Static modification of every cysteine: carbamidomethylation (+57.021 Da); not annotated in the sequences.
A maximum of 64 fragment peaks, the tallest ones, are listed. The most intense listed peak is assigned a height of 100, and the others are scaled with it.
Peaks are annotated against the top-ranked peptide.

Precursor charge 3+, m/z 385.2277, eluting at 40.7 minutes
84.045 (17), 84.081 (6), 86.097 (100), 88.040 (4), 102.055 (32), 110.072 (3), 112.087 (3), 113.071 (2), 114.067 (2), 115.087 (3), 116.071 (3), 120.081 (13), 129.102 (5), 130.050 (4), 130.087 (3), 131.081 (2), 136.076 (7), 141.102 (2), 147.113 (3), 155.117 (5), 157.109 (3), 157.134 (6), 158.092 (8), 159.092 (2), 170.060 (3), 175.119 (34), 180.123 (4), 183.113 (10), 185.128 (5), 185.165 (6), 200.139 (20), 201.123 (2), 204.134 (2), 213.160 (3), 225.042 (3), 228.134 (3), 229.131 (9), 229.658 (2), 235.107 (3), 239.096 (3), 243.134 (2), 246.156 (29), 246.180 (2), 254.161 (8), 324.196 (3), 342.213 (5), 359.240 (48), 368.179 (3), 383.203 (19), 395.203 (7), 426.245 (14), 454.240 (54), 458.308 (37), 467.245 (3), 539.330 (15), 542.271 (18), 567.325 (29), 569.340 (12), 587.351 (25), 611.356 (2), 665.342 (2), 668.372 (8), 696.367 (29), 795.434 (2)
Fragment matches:
  175.119 y1 +R
  246.156 y2 +A
  359.240 y3 +L
  180.123 y3(2+)
  458.308 y4 +V
  229.658 y4(2+)
  587.351 y5 +E
  254.161 b2 +RP
  383.203 b3 +E
  454.240 b4 +A
  567.325 b5 +L
  696.367 b6 +E
  795.434 b7 +V
  157.109 y1-H2O
  158.092 y1-NH3
  229.131 y2-NH3
  342.213 y3-NH3
  569.340 y5-H2O
  426.245 a4
  539.330 a5
  668.372 a6
  157.134 int(AL-CO)
  185.128 int(AL)
  185.165 int(VL-CO)
  213.160 int(VL)
  243.134 int(LE)
  84.045 E-H2O immonium
  86.097 L/I immonium
  102.055 E immonium
  112.087 R-NH3 immonium
Peptide call: RPEALEVLAR (confidence 99%)
Modified residues: none
Share of listed intensity explained: 78%
From protein: WD domain G-beta repeat/PBS lyase HEAT-like repeat protein (MXAN_0142, Q1DFZ8)
Protein positions: 1516-1525
Taxon: Myxococcus xanthus
Observed mass: 1152.661 Da
Residues the ladder does not order: R1-P2

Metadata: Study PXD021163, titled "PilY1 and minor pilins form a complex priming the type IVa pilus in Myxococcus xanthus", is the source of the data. Organism(s): Myxococcus xanthus DK 1622. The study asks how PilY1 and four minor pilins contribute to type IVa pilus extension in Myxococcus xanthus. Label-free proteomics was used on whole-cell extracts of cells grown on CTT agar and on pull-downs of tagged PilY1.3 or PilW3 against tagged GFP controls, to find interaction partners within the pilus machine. Conditions of this sample: strain: DK1622 derivative. Digestion protease: trypsin. Data were collected on Q Exactive.